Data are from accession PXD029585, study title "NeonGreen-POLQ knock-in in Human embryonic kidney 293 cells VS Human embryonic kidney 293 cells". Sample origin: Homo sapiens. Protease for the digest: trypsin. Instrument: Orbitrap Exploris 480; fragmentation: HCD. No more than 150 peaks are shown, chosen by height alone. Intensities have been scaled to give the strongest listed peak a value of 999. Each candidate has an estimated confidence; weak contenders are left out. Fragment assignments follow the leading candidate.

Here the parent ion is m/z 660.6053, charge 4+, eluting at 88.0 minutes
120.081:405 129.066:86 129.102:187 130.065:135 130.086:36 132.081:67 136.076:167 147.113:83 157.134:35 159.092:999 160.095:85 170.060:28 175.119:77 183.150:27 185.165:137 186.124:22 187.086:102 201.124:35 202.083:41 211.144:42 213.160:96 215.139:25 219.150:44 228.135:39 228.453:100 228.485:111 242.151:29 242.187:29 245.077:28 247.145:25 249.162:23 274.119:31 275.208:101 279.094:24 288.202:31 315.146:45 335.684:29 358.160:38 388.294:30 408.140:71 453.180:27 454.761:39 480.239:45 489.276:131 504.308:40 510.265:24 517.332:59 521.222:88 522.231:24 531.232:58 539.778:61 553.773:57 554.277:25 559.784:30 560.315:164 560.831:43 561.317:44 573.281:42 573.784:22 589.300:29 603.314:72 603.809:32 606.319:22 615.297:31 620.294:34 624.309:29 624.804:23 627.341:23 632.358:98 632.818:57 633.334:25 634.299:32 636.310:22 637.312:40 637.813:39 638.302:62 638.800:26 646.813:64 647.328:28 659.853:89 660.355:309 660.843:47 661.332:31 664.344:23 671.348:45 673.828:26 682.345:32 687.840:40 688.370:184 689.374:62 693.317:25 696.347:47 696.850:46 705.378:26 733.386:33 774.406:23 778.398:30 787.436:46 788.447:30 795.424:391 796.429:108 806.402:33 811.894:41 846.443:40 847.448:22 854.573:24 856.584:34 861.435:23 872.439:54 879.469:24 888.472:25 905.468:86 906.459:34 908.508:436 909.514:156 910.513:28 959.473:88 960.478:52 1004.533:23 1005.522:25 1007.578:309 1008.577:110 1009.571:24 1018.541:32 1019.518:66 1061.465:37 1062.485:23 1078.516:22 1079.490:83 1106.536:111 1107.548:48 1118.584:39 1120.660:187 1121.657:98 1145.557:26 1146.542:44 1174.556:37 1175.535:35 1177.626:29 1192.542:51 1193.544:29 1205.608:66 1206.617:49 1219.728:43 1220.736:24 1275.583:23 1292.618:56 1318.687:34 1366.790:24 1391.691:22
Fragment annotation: y1 +K = 147.113 | y2 +K = 275.208 | y3 +I = 388.294 | y4 +E = 517.332 | y5 +D = 632.358 | y6 +Y = 795.424 | y7 +L = 908.508 | y7(2+) = 454.761 | y8 +V = 1007.578 | y9 +L = 1120.660 | y9(2+) = 560.831 | y10 +V = 1219.728 | y11 +F = 1366.790 | b2 +GA = 129.066 | b3 +W = 315.146 | b6 +SNV = 615.297 | b11 = 1145.557 | b11(2+) = 573.281 | b13(2+) +GA = 637.312 | b19(2+) = 1004.533 | y1-H2O = 129.102 | y1-NH3 = 130.086 | y6-NH3 = 778.398 | int VL-CO = 185.165 | int SN = 202.083 | int VL = 213.160 | int FV-CO = 219.150 | int IK = 242.187 | int DE = 245.077 | int FV = 247.145 | int WS = 274.119 | int DEI = 358.160 | int YDE = 408.140 | int LYDE = 521.222 | F immonium = 120.081 | Y immonium = 136.076 | W immonium = 159.092 | W immonium iso1 = 160.095 | b11(2+) iso1 = 573.784 | b13(2+) iso1 = 637.813 | y6 iso1 = 796.429 | y7 iso1 = 909.514 | y7 iso2 = 910.513 | y8 iso1 = 1008.577 | y9 iso1 = 1121.657 | y10 iso1 = 1220.736
Putative peptide: GAWSNVLRGM(+15.99)GGAFVLVLYDEIKK [0.50] / GAWSNVLRGM(+15.99)GGAFVLVLYDELKK [0.50]
I/L variants: identical fragment masses.
Observed mass: 2638.392 Da